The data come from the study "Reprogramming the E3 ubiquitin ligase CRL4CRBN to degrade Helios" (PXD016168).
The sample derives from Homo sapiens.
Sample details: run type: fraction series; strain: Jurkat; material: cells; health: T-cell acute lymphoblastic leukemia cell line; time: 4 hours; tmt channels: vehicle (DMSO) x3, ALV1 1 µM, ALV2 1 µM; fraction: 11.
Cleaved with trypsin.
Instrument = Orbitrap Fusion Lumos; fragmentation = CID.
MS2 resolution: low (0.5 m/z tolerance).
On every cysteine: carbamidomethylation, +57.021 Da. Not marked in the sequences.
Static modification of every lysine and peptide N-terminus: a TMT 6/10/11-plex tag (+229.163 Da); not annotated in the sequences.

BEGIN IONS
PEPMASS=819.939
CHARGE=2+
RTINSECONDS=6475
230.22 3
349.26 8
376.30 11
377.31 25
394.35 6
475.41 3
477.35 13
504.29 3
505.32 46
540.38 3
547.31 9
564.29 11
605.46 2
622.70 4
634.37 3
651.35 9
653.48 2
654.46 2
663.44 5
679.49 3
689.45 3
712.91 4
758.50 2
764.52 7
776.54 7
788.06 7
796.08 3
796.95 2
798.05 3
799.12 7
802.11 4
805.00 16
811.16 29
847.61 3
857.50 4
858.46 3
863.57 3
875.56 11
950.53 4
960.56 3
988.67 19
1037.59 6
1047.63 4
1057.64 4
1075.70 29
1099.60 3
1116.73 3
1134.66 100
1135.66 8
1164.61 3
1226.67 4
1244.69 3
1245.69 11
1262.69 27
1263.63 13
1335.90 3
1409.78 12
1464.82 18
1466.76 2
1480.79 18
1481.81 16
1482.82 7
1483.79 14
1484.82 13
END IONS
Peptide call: FQPSSVLSPYER - confident
Mods: only the fixed ones
Explained intensity: 70%
Backbone bonds with an ion: 10 of 11
Protein's organism: Homo sapiens
Order taken from the database: P9-Y10
Assigned peaks:
m/z 349.26: a1
m/z 377.31: b1
m/z 477.35: a2
m/z 505.32: b2
m/z 547.31: y4-NH3
m/z 564.29: y4
m/z 634.37: y5-NH3
m/z 651.35: y5
m/z 689.45: b4
m/z 758.50: b5-H2O
m/z 764.52: y6
m/z 776.54: b5
m/z 811.16: precursor-H2O++
m/z 847.61: a6
m/z 857.50: b6-H2O
m/z 863.57: y7
m/z 875.56: b6
m/z 950.53: y8
m/z 988.67: b7
m/z 1037.59: y9
m/z 1047.63: a8
m/z 1057.64: b8-H2O
m/z 1075.70: b8
m/z 1116.73: y10-H2O
m/z 1134.66: y10
m/z 1135.66: y10 M+1
m/z 1244.69: y11-H2O
m/z 1245.69: y11-NH3
m/z 1262.69: y11
m/z 1263.63: y11 M+1
m/z 1335.90: b10
m/z 1464.82: b11